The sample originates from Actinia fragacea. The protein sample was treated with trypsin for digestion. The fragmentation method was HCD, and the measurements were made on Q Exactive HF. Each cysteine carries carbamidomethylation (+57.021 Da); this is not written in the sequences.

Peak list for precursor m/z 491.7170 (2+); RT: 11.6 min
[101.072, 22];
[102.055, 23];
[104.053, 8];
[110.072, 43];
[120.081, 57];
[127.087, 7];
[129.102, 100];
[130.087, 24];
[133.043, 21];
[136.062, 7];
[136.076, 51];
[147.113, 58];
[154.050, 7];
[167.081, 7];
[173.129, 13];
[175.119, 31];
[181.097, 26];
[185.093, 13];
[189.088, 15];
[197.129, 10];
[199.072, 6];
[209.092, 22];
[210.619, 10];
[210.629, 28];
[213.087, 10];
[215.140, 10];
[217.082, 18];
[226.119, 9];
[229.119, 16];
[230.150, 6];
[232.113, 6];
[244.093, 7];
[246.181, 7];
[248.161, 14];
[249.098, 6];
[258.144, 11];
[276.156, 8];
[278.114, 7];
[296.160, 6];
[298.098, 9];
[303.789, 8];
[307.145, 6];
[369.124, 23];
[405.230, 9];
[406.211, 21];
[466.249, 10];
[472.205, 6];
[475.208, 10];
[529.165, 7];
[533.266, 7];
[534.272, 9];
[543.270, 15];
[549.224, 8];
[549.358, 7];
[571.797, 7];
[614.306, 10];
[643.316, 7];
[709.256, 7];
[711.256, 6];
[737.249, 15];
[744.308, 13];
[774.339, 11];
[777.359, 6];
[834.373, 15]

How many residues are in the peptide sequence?
The peptide is 8 residues long.

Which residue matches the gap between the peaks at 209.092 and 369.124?
The distance between the peaks is 160.032, which fits the residue mass of cysteine (C) with carbamidomethylation, 160.031.

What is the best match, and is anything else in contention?
[Gln->pyro-Glu]-QPCAHCVK
Confidence: high

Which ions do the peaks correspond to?
y1-H2O+	129.102
y1+	147.113
H immonium	110.072
a2+	181.097
y1-NH3+	130.087
b3+	369.124
Q immonium	101.072
b2+	209.092
y3+	406.211
C(cam) immonium	133.043
y4+	543.270
b6+	737.249
y6+	774.339
y5+	614.306
a6+	709.256
int(CAHC)	529.165
y2+	246.181

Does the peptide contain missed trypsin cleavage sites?
The peptide contains none.